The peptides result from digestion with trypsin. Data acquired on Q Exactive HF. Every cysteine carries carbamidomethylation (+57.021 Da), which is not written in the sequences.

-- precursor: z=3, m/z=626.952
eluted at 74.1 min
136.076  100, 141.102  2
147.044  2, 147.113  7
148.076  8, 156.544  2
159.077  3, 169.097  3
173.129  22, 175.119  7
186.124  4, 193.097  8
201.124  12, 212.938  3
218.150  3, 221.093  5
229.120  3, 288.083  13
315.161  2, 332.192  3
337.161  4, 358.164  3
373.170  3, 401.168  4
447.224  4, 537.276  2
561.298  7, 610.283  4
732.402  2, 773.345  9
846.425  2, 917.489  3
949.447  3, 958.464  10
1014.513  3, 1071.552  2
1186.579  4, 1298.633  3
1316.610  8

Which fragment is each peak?
mz,ion
136.076,Y immonium
147.113,y(1)
186.124,int. GK
193.097,a(2)
201.124,y(2)-NH3
218.150,y(2)
221.093,b(2)
229.120,int. DI
288.083,int. GDD
315.161,y(3)-NH3
332.192,y(3)
358.164,int. DIE
401.168,int. GDDI
447.224,y(4)
610.283,y(5)
773.345,y(6)
958.464,y(8)
1071.552,y(9)
1186.579,y(10)

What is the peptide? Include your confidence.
{"YGDDIEDLGKYYDNAK": "very high, 99%"}

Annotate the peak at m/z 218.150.
m/z 218.150 is due to y(2), that is, the last 2 residues (AK), charge 1+.

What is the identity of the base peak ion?
That's Y immonium at m/z 136.076, in other words the immonium ion of tyrosine.

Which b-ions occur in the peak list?
b2.